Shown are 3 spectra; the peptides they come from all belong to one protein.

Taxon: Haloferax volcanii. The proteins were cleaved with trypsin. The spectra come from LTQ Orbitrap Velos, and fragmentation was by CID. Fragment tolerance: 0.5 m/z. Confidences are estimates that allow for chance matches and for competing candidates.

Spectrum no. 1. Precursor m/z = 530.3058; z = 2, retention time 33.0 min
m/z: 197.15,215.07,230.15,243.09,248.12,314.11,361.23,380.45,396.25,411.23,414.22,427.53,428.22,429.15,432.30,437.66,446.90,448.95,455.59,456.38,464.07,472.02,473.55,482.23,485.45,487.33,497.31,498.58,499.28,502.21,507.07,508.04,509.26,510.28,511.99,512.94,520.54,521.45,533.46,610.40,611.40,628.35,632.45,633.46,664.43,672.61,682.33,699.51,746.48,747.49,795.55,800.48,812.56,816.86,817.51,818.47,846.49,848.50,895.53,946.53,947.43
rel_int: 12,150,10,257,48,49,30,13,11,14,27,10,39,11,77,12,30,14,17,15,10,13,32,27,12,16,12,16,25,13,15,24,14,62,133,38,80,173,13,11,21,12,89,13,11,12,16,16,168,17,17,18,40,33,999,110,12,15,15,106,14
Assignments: a2 = 215.07, b2 = 243.09, y2 = 248.12, b3 = 314.11, y3 = 361.23, y4-H2O = 414.22, b4 = 428.22, b4 M+1 = 429.15, y4 = 432.30, a5 = 499.28, b5-NH3 = 510.28, parent-H2O^2+ = 521.45, b6-NH3 = 611.40, y6 = 632.45, y6 M+1 = 633.46, y7 = 746.48, y7 M+1 = 747.49, b8 = 812.56, y8 = 817.51, y8 M+1 = 818.47, y9 = 946.53, y9 M+1 = 947.43
Potential peptides:
* IEANVTAITK 0.99

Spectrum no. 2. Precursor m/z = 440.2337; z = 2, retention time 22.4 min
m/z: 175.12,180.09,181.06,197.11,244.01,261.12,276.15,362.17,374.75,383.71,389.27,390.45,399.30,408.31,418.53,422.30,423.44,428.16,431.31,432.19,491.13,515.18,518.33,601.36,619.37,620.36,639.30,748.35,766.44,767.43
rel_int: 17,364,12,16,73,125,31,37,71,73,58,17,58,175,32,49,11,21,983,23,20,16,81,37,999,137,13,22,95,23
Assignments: y1 = 175.12, b2 = 261.12, y2 = 276.15, b3 = 362.17, y6-H2O^2+ = 374.75, y6^2+ = 383.71, y3 = 389.27, y3 M+1 = 390.45, parent-H2O^2+ = 431.31, b4 = 491.13, y4 = 518.33, y5-H2O = 601.36, y5 = 619.37, y5 M+1 = 620.36, y6-H2O = 748.35, y6 = 766.44, y6 M+1 = 767.43
Potential peptides:
* IM[Oxidation]TELTR 0.99

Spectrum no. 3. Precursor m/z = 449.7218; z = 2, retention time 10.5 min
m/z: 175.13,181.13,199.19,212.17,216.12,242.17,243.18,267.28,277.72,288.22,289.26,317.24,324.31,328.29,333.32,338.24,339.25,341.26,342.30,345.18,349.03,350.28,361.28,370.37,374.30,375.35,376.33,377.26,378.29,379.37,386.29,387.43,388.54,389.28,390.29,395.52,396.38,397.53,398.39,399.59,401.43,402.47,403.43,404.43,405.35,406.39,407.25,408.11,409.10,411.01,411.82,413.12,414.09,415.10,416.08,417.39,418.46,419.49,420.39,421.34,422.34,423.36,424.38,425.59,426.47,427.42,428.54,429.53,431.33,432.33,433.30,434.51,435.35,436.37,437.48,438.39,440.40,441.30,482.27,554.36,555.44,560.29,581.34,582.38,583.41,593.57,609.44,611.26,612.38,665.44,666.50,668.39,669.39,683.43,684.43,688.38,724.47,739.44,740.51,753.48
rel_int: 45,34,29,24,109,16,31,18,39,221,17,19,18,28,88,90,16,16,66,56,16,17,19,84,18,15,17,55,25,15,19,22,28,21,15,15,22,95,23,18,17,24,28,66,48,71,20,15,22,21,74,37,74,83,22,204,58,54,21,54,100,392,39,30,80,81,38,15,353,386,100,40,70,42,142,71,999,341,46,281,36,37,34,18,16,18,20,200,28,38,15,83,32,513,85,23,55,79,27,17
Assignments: y1 = 175.13, b2-NH3 = 199.19, b2 = 216.12, y2 = 288.22, y5-H2O^2+ = 333.32, b3 = 345.18, y3 = 417.39, y3 M+1 = 418.46, parent-H2O^2+ = 440.40, b4 = 482.27, y4 = 554.36, y4 M+1 = 555.44, b5 = 611.26, b5 M+1 = 612.38, y5-H2O = 665.44, y5-H2O M+1 = 666.50, y5 = 683.43, y5 M+1 = 684.43
Potential peptides:
* SQEHEIR 0.99

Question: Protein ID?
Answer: Small ribosomal subunit protein eS1 (rps3ae, A0A8T5CTT4).

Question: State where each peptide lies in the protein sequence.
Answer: IEANVTAITK (100-109), SQEHEIR (129-135), IMTELTR (137-143).

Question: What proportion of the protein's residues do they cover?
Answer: A total of 24 of 220 residues (11%).